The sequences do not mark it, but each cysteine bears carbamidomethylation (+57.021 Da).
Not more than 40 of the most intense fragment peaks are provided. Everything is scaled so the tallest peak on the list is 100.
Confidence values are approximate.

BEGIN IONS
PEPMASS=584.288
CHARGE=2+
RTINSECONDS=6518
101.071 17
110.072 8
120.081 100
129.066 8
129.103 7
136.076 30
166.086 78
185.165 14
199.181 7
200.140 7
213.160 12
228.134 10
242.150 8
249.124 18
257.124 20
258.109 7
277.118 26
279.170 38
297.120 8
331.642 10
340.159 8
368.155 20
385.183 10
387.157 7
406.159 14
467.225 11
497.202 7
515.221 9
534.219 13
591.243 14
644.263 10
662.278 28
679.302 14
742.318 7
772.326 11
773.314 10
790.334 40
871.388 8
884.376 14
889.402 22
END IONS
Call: FEEQGAQVLF
Est. probability: 0.99
Modified residues: none; Formula: C54H78N12O17; Monoisotopic mass: 1166.5608 Da; Cleavages seen: 8 of 9; Observed mass: 1166.561 Da; Peptide ends: one end was not made by the enzyme
Peak annotations: 166.086 = y1 | 279.170 = y2 | 277.118 = b2 | 406.159 = b3 | 534.219 = b4 | 591.243 = b5 | 662.278 = b6 | 790.334 = b7 | 889.402 = b8 | 644.263 = b6-H2O | 772.326 = b7-H2O | 773.314 = b7-NH3 | 871.388 = b8-H2O | 249.124 = a2 | 129.066 = int(GA) | 185.165 = int(VL-CO) | 200.140 = int(QV-CO) | 213.160 = int(VL) | 228.134 = int(QV) | 257.124 = int(QGA) | 258.109 = int(EQ) | 385.183 = int(QGAQ) | 101.071 = immonium Q | 120.081 = immonium F

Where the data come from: The peptides come from proteins digested with trypsin. MS/MS fragmentation: HCD.